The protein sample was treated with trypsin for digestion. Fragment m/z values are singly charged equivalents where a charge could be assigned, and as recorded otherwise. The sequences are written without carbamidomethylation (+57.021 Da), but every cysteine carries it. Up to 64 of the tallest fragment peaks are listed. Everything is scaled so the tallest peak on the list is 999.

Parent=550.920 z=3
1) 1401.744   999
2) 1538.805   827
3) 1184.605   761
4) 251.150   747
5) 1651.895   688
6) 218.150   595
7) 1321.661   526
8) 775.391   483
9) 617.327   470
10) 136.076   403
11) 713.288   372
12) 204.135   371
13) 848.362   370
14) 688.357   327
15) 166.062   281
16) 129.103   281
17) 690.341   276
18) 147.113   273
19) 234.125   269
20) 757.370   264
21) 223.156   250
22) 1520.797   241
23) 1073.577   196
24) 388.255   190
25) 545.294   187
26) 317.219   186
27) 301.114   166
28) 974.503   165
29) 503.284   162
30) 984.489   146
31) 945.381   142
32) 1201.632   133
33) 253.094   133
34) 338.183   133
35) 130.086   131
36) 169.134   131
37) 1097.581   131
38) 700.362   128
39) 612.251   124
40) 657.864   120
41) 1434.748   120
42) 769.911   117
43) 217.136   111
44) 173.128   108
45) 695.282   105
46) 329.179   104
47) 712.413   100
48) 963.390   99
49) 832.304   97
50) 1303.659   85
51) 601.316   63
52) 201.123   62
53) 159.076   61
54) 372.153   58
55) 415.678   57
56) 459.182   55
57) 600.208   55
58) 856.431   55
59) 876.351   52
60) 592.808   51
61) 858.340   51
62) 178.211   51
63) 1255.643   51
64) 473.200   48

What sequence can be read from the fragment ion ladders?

The precursor at m/z 550.920, charge 3+, has a neutral mass of 1649.738 Da.

Here is the y series, read from the C-terminus and starting from water plus a proton (19.018):
y1 147.113: +128.095 = K
y2 204.135: +57.022 = G
y3 317.219: +113.084 = L/I
y4 388.255: +71.036 = A
y5 503.284: +115.029 = D
y6 617.327: +114.043 = N
y7 688.357: +71.030 = A
y8 775.391: +87.034 = S
Gap from the last y ion to MH+: 875.35 = a gap (residues unknown)

Starting from a proton (1.007), the b series reads from the N-terminus:
b 612.251: +611.244 = a gap (residues unknown)
b 713.288: +101.037 = T
b 876.351: +163.063 = Y
b 963.390: +87.039 = S

Putting the steps together: (611.244 Da)TYSANDALGK. This is not a full sequence. I and L are not distinguished.

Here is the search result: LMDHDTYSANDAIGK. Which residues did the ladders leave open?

- LMDHD: calculated 611.237, observed 611.244
The whole peptide comes to 1649.736 Da, against 1649.738 measured.

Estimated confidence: confident, 99%
Fragment annotation:
y1-H2O 129.103
y1-NH3 130.086
imm Y 136.076
y1 147.113
y2 204.135
a2 217.136
internal-AND 301.114
y3 317.219
internal-ANDA 372.153
y4 388.255
b8-H2O++ 473.200
y5 503.284
b5 612.251
y6 617.327
y7 688.357
b6-H2O 695.282
b6 713.288
y8 775.391
a7 848.362
b7-H2O 858.340
b7 876.351
b8-H2O 945.381
b8 963.390